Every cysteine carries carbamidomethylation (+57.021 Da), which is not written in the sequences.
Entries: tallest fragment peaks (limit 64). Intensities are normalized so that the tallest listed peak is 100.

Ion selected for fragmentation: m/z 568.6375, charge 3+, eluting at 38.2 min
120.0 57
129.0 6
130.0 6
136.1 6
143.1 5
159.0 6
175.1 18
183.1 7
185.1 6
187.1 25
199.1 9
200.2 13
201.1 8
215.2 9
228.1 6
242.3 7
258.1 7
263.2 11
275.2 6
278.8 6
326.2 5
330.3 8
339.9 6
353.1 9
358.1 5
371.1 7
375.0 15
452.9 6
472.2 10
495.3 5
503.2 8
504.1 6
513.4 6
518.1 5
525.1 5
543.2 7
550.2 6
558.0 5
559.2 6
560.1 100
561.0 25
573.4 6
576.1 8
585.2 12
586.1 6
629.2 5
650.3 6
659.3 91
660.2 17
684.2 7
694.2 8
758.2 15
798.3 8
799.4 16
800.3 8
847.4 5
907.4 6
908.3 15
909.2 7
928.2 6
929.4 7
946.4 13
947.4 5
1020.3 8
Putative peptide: TLEQLVDFVVGQAER [confident, 99%]
PTMs: none
Molecular formula: C75H122N20O25
Mass error: +1.0 ppm
Matched intensity: 64%
Bond coverage: 11 of 14
Protein's organism: Drosophila melanogaster
Stretches of unproven order: T1-L2, E3-Q4, A13-E14
Annotation:
ion	m/z
y1	175.1
y3	375.0
y4	503.2
y5	560.1
y6	659.3
y6++	330.3
y7	758.2
y9	1020.3
b2	215.2
b4	472.2
b5	585.2
b6	684.2
b7	799.4
b8	946.4
y3-NH3	358.1
y5-NH3	543.2
b3-H2O	326.2
b8-NH3	929.4
a2	187.1
imm. F	120.0
y5 M+1	561.0
y6 M+1	660.2
b7 M+1	800.3
b8 M+1	947.4

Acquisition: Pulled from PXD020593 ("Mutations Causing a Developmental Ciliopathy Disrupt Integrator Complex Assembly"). The study covers Drosophila melanogaster and Homo sapiens. Digestion enzyme: trypsin. MS used: Orbitrap Fusion. Fragment masses are of low resolution, good to about 0.5 m/z.